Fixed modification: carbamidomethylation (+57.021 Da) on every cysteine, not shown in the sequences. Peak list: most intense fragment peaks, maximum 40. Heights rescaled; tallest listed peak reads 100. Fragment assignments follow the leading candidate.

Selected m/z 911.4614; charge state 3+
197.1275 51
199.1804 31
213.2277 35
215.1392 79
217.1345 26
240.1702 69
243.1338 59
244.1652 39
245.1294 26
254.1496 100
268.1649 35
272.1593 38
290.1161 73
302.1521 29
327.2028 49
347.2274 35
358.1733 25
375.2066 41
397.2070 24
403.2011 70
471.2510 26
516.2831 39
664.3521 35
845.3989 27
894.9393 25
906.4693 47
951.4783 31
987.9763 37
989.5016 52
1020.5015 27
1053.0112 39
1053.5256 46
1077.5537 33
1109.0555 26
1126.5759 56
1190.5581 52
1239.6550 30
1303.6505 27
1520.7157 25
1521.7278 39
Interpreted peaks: 347.2274 is y3, 664.3521 is y6, 397.2070 is y7^2, 906.4693 is y8, 1053.5256 is y9, 1190.5581 is y10, 1303.6505 is y11, 987.9763 is y17^2, 1109.0555 is y19^2, 215.1392 is b2, 272.1593 is b3, 403.2011 is b4, 516.2831 is b5, 1126.5759 is y10-CH4SO, 1239.6550 is y11-CH4SO, 197.1275 is b2-H2O, 254.1496 is b3-H2O, 244.1652 is a3, 375.2066 is a4, 217.1345 is internal ML-CO, 243.1338 is internal LE, 245.1294 is internal ML, 290.1161 is internal TGM, 302.1521 is internal GML
Best candidate: ITGMLLEIDNSELLHM[+15.9949]LESTESLK
Certainty: high
Formula: C117H198N28O42S2
Mass error: -1.3 ppm
Matched intensity: 66%
Order taken from the database: I1-T2, L6-E7, I8-L13, S19-E21, S22-K24

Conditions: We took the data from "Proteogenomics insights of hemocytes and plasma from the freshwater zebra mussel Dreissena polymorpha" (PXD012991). The origin of the sample is Dreissena polymorpha. Proteins were digested with trypsin. Instrument of acquisition: Q Exactive.